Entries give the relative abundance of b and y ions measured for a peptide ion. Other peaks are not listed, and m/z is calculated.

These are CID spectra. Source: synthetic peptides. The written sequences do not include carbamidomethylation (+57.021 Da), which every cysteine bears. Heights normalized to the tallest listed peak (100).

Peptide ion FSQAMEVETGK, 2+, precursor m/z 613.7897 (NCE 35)
[204.134, 6.0] y2
[235.108, 6.0] b2
[305.182, 22.0] y3
[331.671, 5.0] y6^2
[363.166, 15.0] b3
[397.192, 1.0] y7^2
[432.710, 2.0] y8^2
[434.225, 69.0] y4
[496.740, 59.0] y9^2
[533.293, 32.0] y5
[565.244, 20.0] b5
[662.336, 53.0] y6
[694.286, 9.0] b6
[793.376, 100.0] y7
[864.413, 93.0] y8
[922.398, 16.0] b8
[992.472, 29.0] y9
[1023.445, 8.0] b9
[1079.504, 9.0] y10
[1080.467, 5.0] b10

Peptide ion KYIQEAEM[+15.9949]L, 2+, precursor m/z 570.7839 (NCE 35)
[279.137, 20.0] y2
[292.166, 3.0] b2
[405.250, 25.0] b3
[408.180, 11.0] y3
[431.719, 2.0] b7^2
[479.217, 15.0] y4
[505.237, 100.0] b8^2
[533.308, 22.0] b4
[608.260, 15.0] y5
[662.351, 23.0] b5
[733.388, 23.0] b6
[736.318, 21.0] y6
[849.402, 4.0] y7
[862.430, 37.0] b7
[1009.466, 15.0] b8

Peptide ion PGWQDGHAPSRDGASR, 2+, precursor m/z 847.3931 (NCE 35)
[341.161, 3.4] b3
[390.210, 79.3] y4
[423.215, 1.7] y8^2
[469.219, 6.9] b4
[505.237, 6.9] y5
[555.774, 100.0] y11^2
[584.246, 65.5] b5
[613.287, 5.2] y12^2
[641.268, 3.4] b6
[652.792, 3.4] b12^2
[661.338, 3.4] y6
[677.316, 3.4] y13^2
[716.821, 3.4] b14^2
[748.370, 1.7] y7
[760.337, 10.3] b15^2
[770.356, 10.3] y14^2
[778.327, 13.8] b7
[798.867, 8.6] y15^2
[849.364, 1.7] b8
[916.460, 1.7] y9
[1033.449, 1.7] b10
[1053.518, 3.4] y10
[1110.540, 70.7] y11
[1189.550, 3.4] b11
[1225.567, 1.7] y12
[1304.577, 84.5] b12
[1519.667, 3.4] b15

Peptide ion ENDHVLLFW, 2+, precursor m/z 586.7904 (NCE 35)
[205.097, 45.0] y1
[352.166, 85.0] y2
[465.250, 13.0] y3
[484.745, 12.0] b8^2
[496.179, 2.0] b4
[578.334, 17.0] y4
[595.247, 3.0] b5
[708.331, 19.0] b6
[821.415, 76.0] b7
[968.484, 100.0] b8